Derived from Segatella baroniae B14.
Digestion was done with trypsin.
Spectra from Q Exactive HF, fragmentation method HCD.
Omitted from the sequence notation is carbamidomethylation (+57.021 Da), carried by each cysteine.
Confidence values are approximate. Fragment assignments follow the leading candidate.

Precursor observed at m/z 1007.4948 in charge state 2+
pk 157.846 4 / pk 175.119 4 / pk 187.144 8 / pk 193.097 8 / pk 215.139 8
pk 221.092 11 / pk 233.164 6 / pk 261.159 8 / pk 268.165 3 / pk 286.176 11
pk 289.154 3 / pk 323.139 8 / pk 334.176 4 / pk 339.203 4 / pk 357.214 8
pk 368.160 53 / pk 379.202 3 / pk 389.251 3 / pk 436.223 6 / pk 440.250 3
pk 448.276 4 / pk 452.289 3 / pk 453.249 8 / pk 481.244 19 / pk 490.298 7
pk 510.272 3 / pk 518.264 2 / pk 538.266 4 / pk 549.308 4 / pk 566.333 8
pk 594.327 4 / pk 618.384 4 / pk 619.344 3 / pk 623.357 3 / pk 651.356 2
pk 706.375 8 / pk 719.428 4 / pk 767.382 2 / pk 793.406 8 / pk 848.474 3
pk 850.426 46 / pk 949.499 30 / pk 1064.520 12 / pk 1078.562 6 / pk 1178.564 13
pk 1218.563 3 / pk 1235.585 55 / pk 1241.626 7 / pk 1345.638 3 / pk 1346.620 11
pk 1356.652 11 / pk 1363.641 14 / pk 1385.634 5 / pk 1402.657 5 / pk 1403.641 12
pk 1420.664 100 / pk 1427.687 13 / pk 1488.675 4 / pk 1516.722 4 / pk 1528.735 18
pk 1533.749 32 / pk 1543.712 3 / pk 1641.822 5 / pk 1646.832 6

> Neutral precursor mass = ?
2012.975 Da, where the mass equals 2 times (m/z − 1.00728).

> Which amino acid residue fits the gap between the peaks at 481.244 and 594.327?
Measured gap 113.083 versus residue mass 113.084: a match to leucine or isoleucine (L/I).

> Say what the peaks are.
175.12 is y1, 389.25 is y3, 490.30 is y4, 619.34 is y5, 706.38 is y6, 793.41 is y7, 850.43 is y8, 949.50 is y9, 1064.52 is y10, 1178.56 is y11, 1235.59 is y12, 1363.64 is y13, 1420.66 is y14, 1533.75 is y15, 767.38 is y15^2+, 1646.83 is y16, 221.09 is b2, 368.16 is b3, 481.24 is b4, 594.33 is b5, 651.36 is b6, 1218.56 is y12-NH3, 1345.64 is y13-H2O, 1346.62 is y13-NH3, 1402.66 is y14-H2O, 1403.64 is y14-NH3, 1516.72 is y15-NH3, 193.10 is a2, 453.25 is a4, 566.33 is a5, 623.36 is a6, 187.14 is internal TL-CO, 215.14 is internal TL, 233.16 is internal FL-CO, 261.16 is internal FL

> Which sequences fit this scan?
1. GYFLLGQGNDVGSSETTLR, probability 0.99